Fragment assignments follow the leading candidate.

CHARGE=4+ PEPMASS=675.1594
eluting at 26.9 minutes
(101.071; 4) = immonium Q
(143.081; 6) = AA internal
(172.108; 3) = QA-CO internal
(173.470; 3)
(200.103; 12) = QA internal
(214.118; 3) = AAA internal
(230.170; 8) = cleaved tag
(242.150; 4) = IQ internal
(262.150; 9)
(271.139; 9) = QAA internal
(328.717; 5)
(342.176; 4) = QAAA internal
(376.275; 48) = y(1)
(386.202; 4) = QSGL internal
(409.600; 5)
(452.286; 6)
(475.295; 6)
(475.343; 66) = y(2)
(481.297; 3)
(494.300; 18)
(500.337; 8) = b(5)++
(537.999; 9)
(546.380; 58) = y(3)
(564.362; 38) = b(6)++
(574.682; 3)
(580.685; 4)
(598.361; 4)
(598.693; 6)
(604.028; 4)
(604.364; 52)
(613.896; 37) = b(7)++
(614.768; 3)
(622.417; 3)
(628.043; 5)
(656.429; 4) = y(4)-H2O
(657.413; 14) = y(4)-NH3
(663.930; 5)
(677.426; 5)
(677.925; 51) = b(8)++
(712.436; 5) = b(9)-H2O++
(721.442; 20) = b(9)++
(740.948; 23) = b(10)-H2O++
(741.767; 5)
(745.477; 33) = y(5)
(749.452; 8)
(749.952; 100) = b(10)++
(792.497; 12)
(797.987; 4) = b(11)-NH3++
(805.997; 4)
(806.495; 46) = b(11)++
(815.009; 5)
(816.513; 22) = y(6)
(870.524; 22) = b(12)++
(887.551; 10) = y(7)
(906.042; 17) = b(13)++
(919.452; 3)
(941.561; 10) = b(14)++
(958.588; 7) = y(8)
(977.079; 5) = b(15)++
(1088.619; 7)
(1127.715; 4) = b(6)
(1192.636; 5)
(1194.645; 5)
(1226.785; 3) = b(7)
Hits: {"(tmt)-K(tmt)GEIIQVQSGLQAAAAQAVK(tmt)": "firm, 99%"}
Mods: a TMT 6/10/11-plex tag on the N-terminus, a TMT 6/10/11-plex tag on K1 and a TMT 6/10/11-plex tag on K20; Formula: C111[13C]12H212N29[15N]3O34; Share of listed intensity explained: 77%; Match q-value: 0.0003; Neutral mass: 2696.608 Da; Order taken from the database: K1-I5, A16-Q17

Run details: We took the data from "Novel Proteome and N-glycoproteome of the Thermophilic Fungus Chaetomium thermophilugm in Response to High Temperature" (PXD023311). Sample species: Thermochaetoides thermophila. Sample conditions: strain: CGMCC 3.17990; material: mycelium; medium: CCM medium; time: 3 days growth; temperature: 30, 50 and 55 °C mixed in one TMT set; fraction: 6. Digestion enzyme: trypsin. The measurements used Q Exactive Plus as the mass spectrometer and HCD for fragmentation.